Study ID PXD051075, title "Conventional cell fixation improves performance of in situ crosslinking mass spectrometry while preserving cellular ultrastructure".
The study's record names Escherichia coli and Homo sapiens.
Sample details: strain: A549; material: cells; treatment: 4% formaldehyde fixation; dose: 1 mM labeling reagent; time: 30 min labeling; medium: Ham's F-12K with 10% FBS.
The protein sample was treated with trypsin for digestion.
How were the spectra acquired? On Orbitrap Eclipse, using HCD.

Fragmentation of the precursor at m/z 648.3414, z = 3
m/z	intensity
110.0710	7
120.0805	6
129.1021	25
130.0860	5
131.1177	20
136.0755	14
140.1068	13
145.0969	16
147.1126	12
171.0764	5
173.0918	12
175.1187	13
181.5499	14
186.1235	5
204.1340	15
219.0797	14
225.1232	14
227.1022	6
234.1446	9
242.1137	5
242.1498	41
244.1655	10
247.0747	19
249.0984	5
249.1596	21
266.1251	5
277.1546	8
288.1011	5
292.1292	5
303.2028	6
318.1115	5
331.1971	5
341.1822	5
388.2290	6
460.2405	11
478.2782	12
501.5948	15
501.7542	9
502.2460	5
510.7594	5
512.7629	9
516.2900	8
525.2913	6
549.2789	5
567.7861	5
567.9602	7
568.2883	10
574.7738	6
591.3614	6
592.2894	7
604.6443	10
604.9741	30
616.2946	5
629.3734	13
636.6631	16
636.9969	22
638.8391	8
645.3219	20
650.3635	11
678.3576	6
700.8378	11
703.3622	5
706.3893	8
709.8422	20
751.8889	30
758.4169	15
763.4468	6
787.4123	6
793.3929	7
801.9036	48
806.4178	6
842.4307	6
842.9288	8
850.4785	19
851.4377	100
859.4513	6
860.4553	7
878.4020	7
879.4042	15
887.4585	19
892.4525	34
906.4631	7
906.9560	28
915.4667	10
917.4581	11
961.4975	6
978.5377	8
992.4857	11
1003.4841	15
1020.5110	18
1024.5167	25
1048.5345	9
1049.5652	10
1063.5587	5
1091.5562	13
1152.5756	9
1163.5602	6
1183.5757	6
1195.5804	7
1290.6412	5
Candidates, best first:
  LQVK(+56.03)EHQHEEIQNVR (90%)
Monoisotopic mass: 1942.0021 Da
Precursor mass error: +0.2 ppm
Intensity explained: 37%
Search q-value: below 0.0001
Source protein: Atlastin-3 (ATL3, Q6DD88)
Location: 236-250
Protein's organism: Homo sapiens
Marked peaks: 110.0710 imm. H; 175.1187 y(1); 225.1232 b(2)-NH3; 242.1498 b(2); 388.2290 y(3); 512.7629 y(8)++; 516.2900 y(4); 567.7861 y(9)-H2O++; 567.9602 y(13)+++; 629.3734 y(5); 645.3219 y(10)++; 700.8378 y(11)-H2O++; 709.8422 y(11)++; 758.4169 y(6); 793.3929 y(12)-NH3++; 801.9036 y(12)++; 842.4307 y(13)-H2O++; 842.9288 y(13)-NH3++; 851.4377 y(13)++; 887.4585 y(7); 906.4631 y(14)-H2O++; 906.9560 y(14)-NH3++; 915.4667 y(14)++; 1024.5167 y(8); 1152.5756 y(9)